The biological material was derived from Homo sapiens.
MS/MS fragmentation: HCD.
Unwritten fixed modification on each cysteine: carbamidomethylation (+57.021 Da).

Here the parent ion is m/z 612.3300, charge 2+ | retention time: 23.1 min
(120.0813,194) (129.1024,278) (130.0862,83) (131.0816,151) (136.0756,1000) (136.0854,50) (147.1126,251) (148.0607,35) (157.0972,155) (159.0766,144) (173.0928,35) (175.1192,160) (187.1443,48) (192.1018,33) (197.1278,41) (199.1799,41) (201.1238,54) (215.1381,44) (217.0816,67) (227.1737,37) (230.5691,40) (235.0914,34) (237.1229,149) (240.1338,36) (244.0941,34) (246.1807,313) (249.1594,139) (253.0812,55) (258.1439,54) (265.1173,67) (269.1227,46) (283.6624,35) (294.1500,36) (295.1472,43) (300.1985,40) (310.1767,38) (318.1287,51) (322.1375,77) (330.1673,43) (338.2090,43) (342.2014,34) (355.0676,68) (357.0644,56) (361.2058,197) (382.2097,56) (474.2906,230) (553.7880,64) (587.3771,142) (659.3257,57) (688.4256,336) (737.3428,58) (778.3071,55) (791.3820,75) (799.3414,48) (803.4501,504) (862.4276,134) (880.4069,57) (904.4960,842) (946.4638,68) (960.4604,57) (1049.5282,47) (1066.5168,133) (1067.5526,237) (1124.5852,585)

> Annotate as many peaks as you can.
147.1126 [y1] | 246.1807 [y2] | 361.2058 [y3] | 474.2906 [y4] | 587.3771 [y5] | 688.4256 [y6] | 803.4501 [y7] | 904.4960 [y8] | 1067.5526 [y9] | 1124.5852 [y10] | 157.0972 [b2] | 130.0862 [y1-NH3] | 553.7880 [y10-H2O++] | 960.4604 [b9-H2O] | 129.1024 [a2] | 187.1443 [int. TI-CO] | 197.1278 [int. TI-H2O] | 199.1799 [int. IL-CO] | 215.1381 [int. TI] | 217.0816 [int. TD] | 227.1737 [int. IL] | 237.1229 [int. YT-CO] | 265.1173 [int. YT] | 318.1287 [int. TDT] | 322.1375 [int. GYT] | 330.1673 [int. DTI] | 342.2014 [int. ILD] | 136.0756 [imm Y]

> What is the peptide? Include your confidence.
VGYTDTILDVK (firm, 99%)

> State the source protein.
Striatin (STRN, O43815), residues 169 to 179.

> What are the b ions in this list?
b2.

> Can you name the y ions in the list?
y1, y2, y3, y4, y5, y6, y7, y8, y9 and y10.